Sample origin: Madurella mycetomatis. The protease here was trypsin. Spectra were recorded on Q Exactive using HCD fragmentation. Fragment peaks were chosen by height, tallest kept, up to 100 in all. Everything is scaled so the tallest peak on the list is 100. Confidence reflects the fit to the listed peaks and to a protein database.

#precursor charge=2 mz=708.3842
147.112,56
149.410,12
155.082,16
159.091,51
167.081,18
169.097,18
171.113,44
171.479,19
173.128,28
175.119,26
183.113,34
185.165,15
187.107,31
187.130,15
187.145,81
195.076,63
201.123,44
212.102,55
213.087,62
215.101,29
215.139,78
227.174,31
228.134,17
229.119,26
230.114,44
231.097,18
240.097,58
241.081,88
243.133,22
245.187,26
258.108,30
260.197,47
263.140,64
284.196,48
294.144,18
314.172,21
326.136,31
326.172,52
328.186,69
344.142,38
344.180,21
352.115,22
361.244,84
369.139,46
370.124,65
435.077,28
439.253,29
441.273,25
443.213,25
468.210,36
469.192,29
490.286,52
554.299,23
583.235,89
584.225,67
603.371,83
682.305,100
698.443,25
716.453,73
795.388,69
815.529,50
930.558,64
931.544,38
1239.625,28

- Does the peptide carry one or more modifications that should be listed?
  No, none.

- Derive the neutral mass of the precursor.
  That works out to 1414.754 Da: (m/z − 1.00728) × 2.

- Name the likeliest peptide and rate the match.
  QEEVDVILETLK
Match confidence: very strong, 99%
Other contenders: none in contention

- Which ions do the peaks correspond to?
  y1+ (147.11) | y2+ (260.20) | y3+ (361.24) | y4+ (490.29) | y5+ (603.37) | y6+ (716.45) | y7+ (815.53) | y8+ (930.56) | b2+ (258.11) | y6-H2O+ (698.44) | b2-H2O+ (240.10) | b2-NH3+ (241.08) | b3-H2O+ (369.14) | b3-NH3+ (370.12) | b4-H2O+ (468.21) | b4-NH3+ (469.19) | b5-H2O+ (583.24) | b6-H2O+ (682.31) | b7-H2O+ (795.39) | a2+ (230.11) | internal-VD-CO (187.11) | internal-TL-CO (187.15) | internal-EV-CO (201.12) | internal-ET-H2O (213.09) | internal-VD (215.10) | internal-TL (215.14) | internal-IL (227.17) | internal-EV (229.12) | internal-ET (231.10) | internal-LE (243.13) | internal-VDV (314.17) | internal-EVD-H2O (326.14) | internal-LET-H2O (326.17) | internal-DVI (328.19) | internal-EVD (344.14) | internal-LET (344.18) | internal-DVIL (441.27) | internal-EVDV (443.21)

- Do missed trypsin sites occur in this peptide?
  It has none.